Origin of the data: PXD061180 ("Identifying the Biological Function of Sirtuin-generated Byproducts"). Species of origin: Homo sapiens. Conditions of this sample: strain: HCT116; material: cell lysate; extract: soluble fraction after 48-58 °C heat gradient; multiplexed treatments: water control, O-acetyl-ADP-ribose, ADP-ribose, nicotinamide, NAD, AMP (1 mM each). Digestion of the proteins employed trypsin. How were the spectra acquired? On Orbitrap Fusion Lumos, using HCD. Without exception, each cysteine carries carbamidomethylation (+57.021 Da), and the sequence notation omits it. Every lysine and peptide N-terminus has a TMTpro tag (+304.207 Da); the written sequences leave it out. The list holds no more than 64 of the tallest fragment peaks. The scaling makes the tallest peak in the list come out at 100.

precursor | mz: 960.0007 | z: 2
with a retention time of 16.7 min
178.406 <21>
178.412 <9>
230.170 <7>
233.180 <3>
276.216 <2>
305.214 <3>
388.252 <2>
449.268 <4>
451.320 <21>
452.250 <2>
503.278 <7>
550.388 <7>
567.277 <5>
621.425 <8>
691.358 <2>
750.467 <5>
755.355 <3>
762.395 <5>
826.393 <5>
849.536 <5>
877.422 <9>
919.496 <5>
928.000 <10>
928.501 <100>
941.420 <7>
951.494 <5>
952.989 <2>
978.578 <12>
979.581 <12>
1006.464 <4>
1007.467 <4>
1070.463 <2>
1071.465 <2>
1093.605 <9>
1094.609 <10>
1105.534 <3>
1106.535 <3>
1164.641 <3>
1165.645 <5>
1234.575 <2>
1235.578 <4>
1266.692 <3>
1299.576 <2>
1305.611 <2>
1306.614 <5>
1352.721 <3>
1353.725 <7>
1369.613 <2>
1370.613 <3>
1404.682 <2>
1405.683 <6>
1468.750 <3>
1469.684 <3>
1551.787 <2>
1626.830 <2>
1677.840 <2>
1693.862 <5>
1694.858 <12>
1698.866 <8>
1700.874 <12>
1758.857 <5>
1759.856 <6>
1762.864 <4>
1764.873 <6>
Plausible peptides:
1. M[Oxidation]DSTAN[Deamidated]EVEAVK, almost certain
Chemical formula: C68[13C]14H137N15[15N]4O30S | Calculated mass: 1917.9851 Da | Error: +0.9 ppm | Cleavages seen: 10 of 11 | From protein: Protein disulfide-isomerase (P4HB, P07237) | Residues: 425-436 | Taxon: Homo sapiens
Ion assignments:
178.406 <21> "?"
178.412 <9> "?"
230.170 <7> "?"
233.180 <3> "?"
276.216 <2> "?"
305.214 <3> "tag ion"
388.252 <2> "?"
449.268 <4> "?"
451.320 <21> "y1"
452.250 <2> "b1"
503.278 <7> "b2-CH4SO"
550.388 <7> "y2"
567.277 <5> "b2"
621.425 <8> "y3"
691.358 <2> "b4-CH4SO"
750.467 <5> "y4"
755.355 <3> "b4"
762.395 <5> "b5-CH4SO"
826.393 <5> "b5"
849.536 <5> "y5"
877.422 <9> "b6-CH4SO"
919.496 <5> "?"
928.000 <10> "precursor-CH4SO++"
928.501 <100> "?"
941.420 <7> "b6"
951.494 <5> "precursor-NH3++"
952.989 <2> "?"
978.578 <12> "y6"
979.581 <12> "y6 M+1"
1006.464 <4> "b7-CH4SO"
1007.467 <4> "b7-CH4SO M+1"
1070.463 <2> "b7"
1071.465 <2> "b7 M+1"
1093.605 <9> "y7"
1094.609 <10> "y7 M+1"
1105.534 <3> "b8-CH4SO"
1106.535 <3> "b8-CH4SO M+1"
1164.641 <3> "y8"
1165.645 <5> "?"
1234.575 <2> "b9-CH4SO"
1235.578 <4> "?"
1266.692 <3> "?"
1299.576 <2> "?"
1305.611 <2> "b10-CH4SO"
1306.614 <5> "?"
1352.721 <3> "y10"
1353.725 <7> "?"
1369.613 <2> "b10"
1370.613 <3> "?"
1404.682 <2> "b11-CH4SO"
1405.683 <6> "?"
1468.750 <3> "?"
1469.684 <3> "?"
1551.787 <2> "?"
1626.830 <2> "?"
1677.840 <2> "?"
1693.862 <5> "?"
1694.858 <12> "?"
1698.866 <8> "?"
1700.874 <12> "?"
1758.857 <5> "?"
1759.856 <6> "?"
1762.864 <4> "?"
1764.873 <6> "?"